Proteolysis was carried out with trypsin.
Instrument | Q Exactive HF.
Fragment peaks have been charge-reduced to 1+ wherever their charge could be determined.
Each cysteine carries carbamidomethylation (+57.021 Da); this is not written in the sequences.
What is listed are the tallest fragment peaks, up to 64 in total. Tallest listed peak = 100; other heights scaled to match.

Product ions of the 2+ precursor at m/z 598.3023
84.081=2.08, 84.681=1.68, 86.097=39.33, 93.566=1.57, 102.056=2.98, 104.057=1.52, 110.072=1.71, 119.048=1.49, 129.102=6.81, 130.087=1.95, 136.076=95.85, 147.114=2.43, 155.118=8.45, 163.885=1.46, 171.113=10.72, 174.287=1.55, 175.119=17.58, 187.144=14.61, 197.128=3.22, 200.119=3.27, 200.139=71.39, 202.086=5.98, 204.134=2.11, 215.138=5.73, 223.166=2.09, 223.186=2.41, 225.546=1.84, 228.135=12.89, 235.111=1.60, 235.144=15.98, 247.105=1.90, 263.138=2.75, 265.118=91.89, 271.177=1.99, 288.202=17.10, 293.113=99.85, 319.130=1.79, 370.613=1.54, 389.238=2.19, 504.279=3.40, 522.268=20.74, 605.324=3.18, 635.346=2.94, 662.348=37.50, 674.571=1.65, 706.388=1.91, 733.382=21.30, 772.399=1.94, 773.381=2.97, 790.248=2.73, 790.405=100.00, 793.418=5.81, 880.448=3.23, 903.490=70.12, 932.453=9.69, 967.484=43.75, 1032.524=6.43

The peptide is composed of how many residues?
11 residues in total.

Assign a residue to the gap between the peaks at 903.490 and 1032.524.
Observed 129.034, residue mass 129.043, matched to glutamate (E).

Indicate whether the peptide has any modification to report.
No, none to report.

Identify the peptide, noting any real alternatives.
YEIGAGTSEIR (99%)

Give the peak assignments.
y1+ 175.119 | y2+ 288.202 | y4+ 504.279 | y5+ 605.324 | y6+ 662.348 | y7+ 733.382 | y8+ 790.405 | y9+ 903.490 | y10+ 1032.524 | b2+ 293.113 | y2-NH3+ 271.177 | y8-H2O+ 772.399 | y8-NH3+ 773.381 | a2+ 265.118 | internal-IG 171.113 | imm. L/I 86.097 | imm. E 102.056 | imm. Y 136.076

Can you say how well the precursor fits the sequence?
Taking 598.3013 as the calculated m/z, the error equals +1.7 ppm.